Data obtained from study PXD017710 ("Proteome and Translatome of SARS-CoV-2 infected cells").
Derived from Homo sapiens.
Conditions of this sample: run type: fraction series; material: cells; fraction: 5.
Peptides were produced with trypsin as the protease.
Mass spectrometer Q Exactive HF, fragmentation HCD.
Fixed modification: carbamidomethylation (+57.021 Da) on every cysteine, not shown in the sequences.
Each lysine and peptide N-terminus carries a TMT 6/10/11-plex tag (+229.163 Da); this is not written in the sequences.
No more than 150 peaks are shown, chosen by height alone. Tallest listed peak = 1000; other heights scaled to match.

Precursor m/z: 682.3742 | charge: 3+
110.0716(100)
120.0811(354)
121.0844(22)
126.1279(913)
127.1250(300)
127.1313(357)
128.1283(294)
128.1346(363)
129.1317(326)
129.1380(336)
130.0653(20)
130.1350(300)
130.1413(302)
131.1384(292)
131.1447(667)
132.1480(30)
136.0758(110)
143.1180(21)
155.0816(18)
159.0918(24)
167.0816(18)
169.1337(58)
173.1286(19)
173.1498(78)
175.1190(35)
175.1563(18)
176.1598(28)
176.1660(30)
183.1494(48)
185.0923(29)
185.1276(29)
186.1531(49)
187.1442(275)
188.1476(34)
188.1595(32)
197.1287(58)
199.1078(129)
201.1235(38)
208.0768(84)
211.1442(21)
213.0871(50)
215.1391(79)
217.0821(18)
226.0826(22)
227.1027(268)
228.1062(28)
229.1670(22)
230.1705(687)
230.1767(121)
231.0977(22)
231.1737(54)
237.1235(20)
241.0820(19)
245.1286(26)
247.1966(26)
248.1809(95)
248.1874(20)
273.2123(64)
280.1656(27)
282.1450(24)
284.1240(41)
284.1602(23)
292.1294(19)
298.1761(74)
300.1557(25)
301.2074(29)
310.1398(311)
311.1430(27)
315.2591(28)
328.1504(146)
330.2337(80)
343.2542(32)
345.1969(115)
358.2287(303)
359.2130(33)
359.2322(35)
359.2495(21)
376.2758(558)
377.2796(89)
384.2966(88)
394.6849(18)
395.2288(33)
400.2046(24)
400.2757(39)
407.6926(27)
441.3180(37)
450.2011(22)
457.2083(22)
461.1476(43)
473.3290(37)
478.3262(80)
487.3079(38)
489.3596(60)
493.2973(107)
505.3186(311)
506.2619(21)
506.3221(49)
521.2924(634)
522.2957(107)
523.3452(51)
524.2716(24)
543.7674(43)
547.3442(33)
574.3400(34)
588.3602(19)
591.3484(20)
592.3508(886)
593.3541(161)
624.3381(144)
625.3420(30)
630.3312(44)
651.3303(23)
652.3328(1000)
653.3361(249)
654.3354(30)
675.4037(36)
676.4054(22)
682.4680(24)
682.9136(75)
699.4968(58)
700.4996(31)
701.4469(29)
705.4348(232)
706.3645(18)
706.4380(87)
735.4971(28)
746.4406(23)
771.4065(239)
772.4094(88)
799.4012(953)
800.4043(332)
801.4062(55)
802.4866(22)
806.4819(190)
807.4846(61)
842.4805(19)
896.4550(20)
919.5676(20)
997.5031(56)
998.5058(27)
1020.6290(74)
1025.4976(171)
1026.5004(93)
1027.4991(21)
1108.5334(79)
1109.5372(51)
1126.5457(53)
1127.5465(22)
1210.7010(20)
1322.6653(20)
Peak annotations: 376.2758 -> y_1 +K, 505.3186 -> y_2 +E, 592.3508 -> y_3 +S, 705.4348 -> y_4 +I, 806.4819 -> y_5 +T, 919.5676 -> y_6 +L, 358.2287 -> b_1 +Q, 521.2924 -> b_2 +Y, 652.3328 -> b_3 +M, 799.4012 -> b_4 +F, 896.4550 -> b_5 +P, 1025.4976 -> b_6 +E, 1126.5457 -> b_7 +T, 359.2495 -> y_1-NH3, 487.3079 -> y_2-H2O, 574.3400 -> y_3-H2O, 395.2288 -> y_5-NH3^2, 1108.5334 -> b_7-H2O, 1322.6653 -> b_9-H2O, 330.2337 -> a_1, 493.2973 -> a_2, 624.3381 -> a_3, 771.4065 -> a_4, 997.5031 -> a_6, 173.1286 -> int IS-CO, 187.1442 -> int TL-CO, 197.1287 -> int TL-H2O, 199.1078 -> int PE-CO, 201.1235 -> int IS, 213.0871 -> int ET-H2O, 215.1391 -> int TL, 217.0821 -> int SE, 227.1027 -> int PE, 231.0977 -> int ET, 245.1286 -> int FP, 310.1398 -> int PET-H2O, 328.1504 -> int PET, 120.0811 -> immonium F, 136.0758 -> immonium Y, 230.1705 -> tag ion, 126.1279 -> reporter ion, 127.1250 -> reporter ion, 127.1313 -> reporter ion, 128.1283 -> reporter ion, 128.1346 -> reporter ion, 129.1317 -> reporter ion, 129.1380 -> reporter ion, 130.1350 -> reporter ion, 130.1413 -> reporter ion, 131.1384 -> reporter ion, 131.1447 -> reporter ion, 121.0844 -> immonium F 13C, 132.1480 -> reporter ion 13C, 188.1476 -> int TL-CO 13C, 228.1062 -> int PE 13C, 231.1737 -> tag ion 13C, 311.1430 -> int PET-H2O 13C, 359.2322 -> b_1 13C, 377.2796 -> y_1 13C, 506.3221 -> y_2 13C, 522.2957 -> b_2 13C, 593.3541 -> y_3 13C, 625.3420 -> a_3 13C, 653.3361 -> b_3 13C, 654.3354 -> b_3 13C2, 706.4380 -> y_4 13C, 772.4094 -> a_4 13C, 800.4043 -> b_4 13C, 801.4062 -> b_4 13C2, 807.4846 -> y_5 13C, 998.5058 -> a_6 13C, 1026.5004 -> b_6 13C, 1027.4991 -> b_6 13C2, 1109.5372 -> b_7-H2O 13C, 1127.5465 -> b_7 13C
Call: QYMFPETLTISEK
Match confidence: 0.99
Close rivals: nothing close
Theoretical neutral mass: 2044.0957 Da
Bonds covered: 12 of 12
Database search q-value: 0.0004
From protein: Alpha-1,6-mannosyl-glycoprotein 2-beta-N-acetylglucosaminyltransferase (MGAT2, Q10469)
Location: 404-416
Species: Homo sapiens
Precursor neutral mass: 2044.101 Da
Order not shown by the fragments: none